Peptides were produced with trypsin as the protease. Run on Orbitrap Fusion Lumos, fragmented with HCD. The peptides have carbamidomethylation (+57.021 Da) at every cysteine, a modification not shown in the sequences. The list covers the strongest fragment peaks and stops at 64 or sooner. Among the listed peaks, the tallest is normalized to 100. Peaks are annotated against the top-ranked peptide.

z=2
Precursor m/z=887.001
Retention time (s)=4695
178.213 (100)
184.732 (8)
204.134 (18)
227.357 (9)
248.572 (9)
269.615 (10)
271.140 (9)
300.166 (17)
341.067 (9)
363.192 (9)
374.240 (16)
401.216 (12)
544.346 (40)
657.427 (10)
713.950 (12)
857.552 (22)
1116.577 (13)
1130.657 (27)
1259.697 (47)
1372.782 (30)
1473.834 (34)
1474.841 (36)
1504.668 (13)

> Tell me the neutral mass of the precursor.
Applying (m/z − 1.00728) × 2 yields 1771.987 Da.

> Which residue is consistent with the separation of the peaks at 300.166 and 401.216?
A gap of 101.050 fits threonine (T), residue mass 101.048.

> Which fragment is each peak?
y2+ +GK = 204.134 | y4+ +AV = 374.240 | y6+ +GL = 544.346 | y7+ +I = 657.427 | y9+ +SL = 857.552 | y11+ +CI = 1130.657 | y12+ +E = 1259.697 | y13+ +I = 1372.782 | y14+ +T = 1473.834 | b2+ +GK[GG] = 300.166 | b3+ +T = 401.216 | b9+ = 1116.577 | y14+ M+1 = 1474.841

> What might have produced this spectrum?
GK[GG]TIECISLIGLAVGK, 99%